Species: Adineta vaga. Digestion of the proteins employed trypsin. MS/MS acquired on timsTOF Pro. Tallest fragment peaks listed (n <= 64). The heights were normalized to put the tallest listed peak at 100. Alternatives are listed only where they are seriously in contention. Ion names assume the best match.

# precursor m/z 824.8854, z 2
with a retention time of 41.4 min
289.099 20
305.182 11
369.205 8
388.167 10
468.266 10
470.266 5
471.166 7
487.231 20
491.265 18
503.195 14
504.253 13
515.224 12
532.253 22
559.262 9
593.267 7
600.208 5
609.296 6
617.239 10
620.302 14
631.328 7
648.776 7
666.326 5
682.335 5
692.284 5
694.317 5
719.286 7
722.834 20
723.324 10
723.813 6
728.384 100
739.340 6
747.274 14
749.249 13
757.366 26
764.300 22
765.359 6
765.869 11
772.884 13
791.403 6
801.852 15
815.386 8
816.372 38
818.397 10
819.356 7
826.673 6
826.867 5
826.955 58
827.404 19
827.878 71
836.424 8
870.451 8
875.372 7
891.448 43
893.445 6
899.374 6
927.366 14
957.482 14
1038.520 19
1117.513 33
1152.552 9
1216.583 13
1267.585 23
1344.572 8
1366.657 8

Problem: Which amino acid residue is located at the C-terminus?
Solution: The residue is lysine (K).

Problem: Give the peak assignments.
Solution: 305.182 -> y(3) +TGK; 491.265 -> y(4) +W; 620.302 -> y(5) +E; 757.366 -> y(6) +H; 870.451 -> y(7) +I; 957.482 -> y(8) +S; 1117.513 -> y(9) +C[Carbamidomethyl]; 559.262 -> y(9)++; 1216.583 -> y(10) +V; 722.834 -> y(12)++ +NN; 532.253 -> b(5); 692.284 -> b(6) +C[Carbamidomethyl]; 1344.572 -> b(11); 723.324 -> b(12)++ +T; 875.372 -> b(8)-NH3; 816.372 -> precursor-NH3++

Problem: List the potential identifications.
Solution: GFNNVC[Carbamidomethyl]SIHEWTGK
Posterior probability: 99%
Not ruled out: none

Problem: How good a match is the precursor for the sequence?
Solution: The mass error is +6.0 ppm, as the calculated m/z is 824.8805.

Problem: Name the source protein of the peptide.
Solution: DNA topoisomerase (EDS130_LOCUS21374, A0A814D4A1, Adineta ricciae), residues 30 to 43; it is shared, with other genes numbering 1.

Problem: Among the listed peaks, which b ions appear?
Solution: b5, b6, b11 and b12.